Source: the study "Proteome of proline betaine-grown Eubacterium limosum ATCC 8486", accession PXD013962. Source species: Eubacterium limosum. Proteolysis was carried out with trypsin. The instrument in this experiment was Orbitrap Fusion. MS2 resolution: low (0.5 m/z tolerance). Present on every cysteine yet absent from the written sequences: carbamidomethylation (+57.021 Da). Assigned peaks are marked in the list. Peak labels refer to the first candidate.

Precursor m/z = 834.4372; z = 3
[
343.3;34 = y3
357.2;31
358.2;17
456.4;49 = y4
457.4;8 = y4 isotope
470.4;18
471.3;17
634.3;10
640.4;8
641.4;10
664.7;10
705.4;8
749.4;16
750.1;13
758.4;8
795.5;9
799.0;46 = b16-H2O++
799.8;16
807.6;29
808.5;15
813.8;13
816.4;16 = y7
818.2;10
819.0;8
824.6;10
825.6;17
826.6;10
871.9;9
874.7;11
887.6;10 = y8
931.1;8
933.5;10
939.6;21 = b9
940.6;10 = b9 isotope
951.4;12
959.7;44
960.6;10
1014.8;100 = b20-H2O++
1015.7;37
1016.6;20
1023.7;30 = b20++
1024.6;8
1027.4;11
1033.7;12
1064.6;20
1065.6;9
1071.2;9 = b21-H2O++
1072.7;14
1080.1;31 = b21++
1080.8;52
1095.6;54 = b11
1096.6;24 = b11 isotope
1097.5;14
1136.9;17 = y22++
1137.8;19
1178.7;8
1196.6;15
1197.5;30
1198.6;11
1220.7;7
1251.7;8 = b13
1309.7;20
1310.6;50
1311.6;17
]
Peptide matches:
1. TQVDPADVIGVGVDFTACTVLPVK | 90%
Molecular formula: C111H181N27O36S
Error: +0.6 ppm
Intensity explained: 37%
Bond coverage: 8 of 23
Protein match: Ribulokinase (araB, A0AAC9QUT7)
Location: 77-100
Observed mass: 2500.290 Da
Order not shown by the fragments: T1-Q2, V3-I9, G10-V11, G12-V13, D14-T16, C18-V20, P22-K24